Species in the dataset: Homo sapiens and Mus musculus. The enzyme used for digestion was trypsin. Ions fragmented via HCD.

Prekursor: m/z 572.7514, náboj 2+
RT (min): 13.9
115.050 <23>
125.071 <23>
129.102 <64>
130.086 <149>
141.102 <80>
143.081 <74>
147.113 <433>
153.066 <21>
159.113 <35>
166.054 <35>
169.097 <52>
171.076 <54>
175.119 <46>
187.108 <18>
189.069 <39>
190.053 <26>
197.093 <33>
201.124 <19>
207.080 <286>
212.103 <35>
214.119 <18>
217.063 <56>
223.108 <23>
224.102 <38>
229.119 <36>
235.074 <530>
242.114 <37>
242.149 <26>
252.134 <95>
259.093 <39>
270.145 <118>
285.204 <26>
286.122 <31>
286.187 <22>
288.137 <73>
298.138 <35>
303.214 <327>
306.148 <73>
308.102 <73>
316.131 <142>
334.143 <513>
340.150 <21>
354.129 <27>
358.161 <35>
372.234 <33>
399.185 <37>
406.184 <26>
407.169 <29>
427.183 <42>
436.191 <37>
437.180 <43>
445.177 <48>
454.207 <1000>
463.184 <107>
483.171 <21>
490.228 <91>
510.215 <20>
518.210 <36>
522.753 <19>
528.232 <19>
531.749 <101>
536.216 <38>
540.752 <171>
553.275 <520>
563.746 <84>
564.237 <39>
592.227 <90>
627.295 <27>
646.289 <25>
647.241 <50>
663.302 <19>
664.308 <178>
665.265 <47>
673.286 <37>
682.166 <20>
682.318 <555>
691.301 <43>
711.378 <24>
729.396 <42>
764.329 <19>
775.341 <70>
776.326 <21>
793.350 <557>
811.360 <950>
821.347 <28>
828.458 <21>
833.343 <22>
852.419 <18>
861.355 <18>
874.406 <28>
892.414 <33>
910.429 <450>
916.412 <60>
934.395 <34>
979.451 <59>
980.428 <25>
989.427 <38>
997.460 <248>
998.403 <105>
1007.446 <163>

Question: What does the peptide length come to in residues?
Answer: 9 residues in total.

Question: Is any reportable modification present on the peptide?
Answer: Yes, the peptide is modified: oxidation on M1 and trioxidation on C7.

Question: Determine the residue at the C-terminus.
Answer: K = lysine.

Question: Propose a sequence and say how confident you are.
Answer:
- M[+15.9949]SVEEVC[+47.9847]RK 90%

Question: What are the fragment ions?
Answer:
ion	m/z
y1-H2O	129.102
y1-NH3	130.086
y1	147.113
internal-SV-CO	159.113
internal-SV-H2O	169.097
b2-CH4SO	171.076
internal-SV	187.108
internal-VE-CO	201.124
a2	207.080
b2-H2O	217.063
internal-VE	229.119
b2	235.074
internal-EE	259.093
b3-CH4SO	270.145
y2-H2O	285.204
y2-NH3	286.187
y2	303.214
a3	306.148
internal-C[+47.9847]R	308.102
b3-H2O	316.131
b3	334.143
internal-VEE-H2O	340.150
internal-VEE	358.161
b4-CH4SO	399.185
y6 2+	406.184
internal-VC[+47.9847]R	407.169
y3-NH3	437.180
b4-H2O	445.177
y3	454.207
b4	463.184
y8-H2O 2+	490.228
b5-CH4SO	528.232
internal-EVC[+47.9847]R	536.216
p-CH4SO 2+	540.752
y4	553.275
p-H2O 2+	563.746
p-NH3 2+	564.237
b5	592.227
b6-CH4SO	627.295
a6	663.302
y5-H2O	664.308
b6-H2O	673.286
y5	682.318
b6	691.301
y6-H2O	793.350
y6	811.360
y7-H2O	892.414
y7	910.429
b8-CH4SO	934.395
y8-H2O	979.451
y8-NH3	980.428
y8	997.460

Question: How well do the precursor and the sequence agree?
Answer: The mass error is -1.5 ppm, as the calculated m/z is 572.7523.

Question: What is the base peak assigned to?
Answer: mz=454.207; ion=y3; description=the last 3 residues (CRK), charge 1+